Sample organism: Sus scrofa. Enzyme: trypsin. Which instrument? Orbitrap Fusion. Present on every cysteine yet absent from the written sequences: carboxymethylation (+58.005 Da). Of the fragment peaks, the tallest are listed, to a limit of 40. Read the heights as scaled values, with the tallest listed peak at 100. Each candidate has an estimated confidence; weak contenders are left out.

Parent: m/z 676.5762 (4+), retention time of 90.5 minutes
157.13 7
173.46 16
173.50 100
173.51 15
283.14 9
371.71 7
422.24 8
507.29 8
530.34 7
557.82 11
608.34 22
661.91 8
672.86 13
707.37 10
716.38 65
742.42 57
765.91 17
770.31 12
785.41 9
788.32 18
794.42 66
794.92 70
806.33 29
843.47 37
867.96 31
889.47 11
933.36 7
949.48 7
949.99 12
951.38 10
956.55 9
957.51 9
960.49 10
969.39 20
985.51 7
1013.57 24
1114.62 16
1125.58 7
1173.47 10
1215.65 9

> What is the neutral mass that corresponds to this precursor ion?
Subtract 1.00728 from the m/z and multiply the result by 4: 2702.276 Da.

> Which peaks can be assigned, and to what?
y4+ 530.34, y6+ 742.42, y6++ 371.71, y7+ 843.47, y7++ 422.24, y8+ 956.55, y9+ 1013.57, y9++ 507.29, y10+ 1114.62, y10++ 557.82, y11++ 608.34, y12++ 672.86, y13++ 716.38, y14++ 765.91, y15++ 794.42, y16++ 867.96, y17++ 949.48, b7+ 806.33, b8+ 969.39, b10+ 1173.47, y13-H2O++ 707.37, y15-H2O++ 785.41, b7-H2O+ 788.32, b8-H2O+ 951.38, y15++ isotope 794.92, y17++ isotope 949.99

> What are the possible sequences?
* TTEECLAYFGVSETTGLTPDQVKR: 0.99